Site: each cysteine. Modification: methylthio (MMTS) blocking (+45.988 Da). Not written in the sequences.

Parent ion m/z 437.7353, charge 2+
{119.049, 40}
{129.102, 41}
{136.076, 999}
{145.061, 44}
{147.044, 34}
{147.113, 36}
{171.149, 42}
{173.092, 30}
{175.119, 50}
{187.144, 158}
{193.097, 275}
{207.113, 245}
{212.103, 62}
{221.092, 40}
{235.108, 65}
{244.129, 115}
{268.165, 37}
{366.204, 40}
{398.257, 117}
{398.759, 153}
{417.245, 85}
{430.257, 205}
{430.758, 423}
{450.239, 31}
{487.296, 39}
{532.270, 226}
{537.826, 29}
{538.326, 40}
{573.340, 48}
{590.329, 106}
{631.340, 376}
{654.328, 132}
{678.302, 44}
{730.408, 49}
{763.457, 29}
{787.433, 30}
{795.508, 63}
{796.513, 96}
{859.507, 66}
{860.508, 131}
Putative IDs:
- SGVVDLER | 99%
Modified residues: none
Elemental formula: C36H63N11O14
Theoretical neutral mass: 873.4556 Da
Explained intensity: 20%
Cleavages seen: 6 of 7
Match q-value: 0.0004
Observed mass: 873.456 Da
Order taken from the database: L6-E7
Peak identities:
y(1) 175.119
y(3) 417.245
y(4) 532.270
y(5) 631.340
y(6) 730.408
y(7) 787.433
b(2) 145.061
b(3) 244.129

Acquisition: The material is from Rattus norvegicus. The sample: strain: BXH6 recombinant inbred; material: liver; genotype: wild type. Proteins were cut into peptides with trypsin. For these measurements the instrument was Orbitrap Exploris 480 and fragmentation was done by HCD.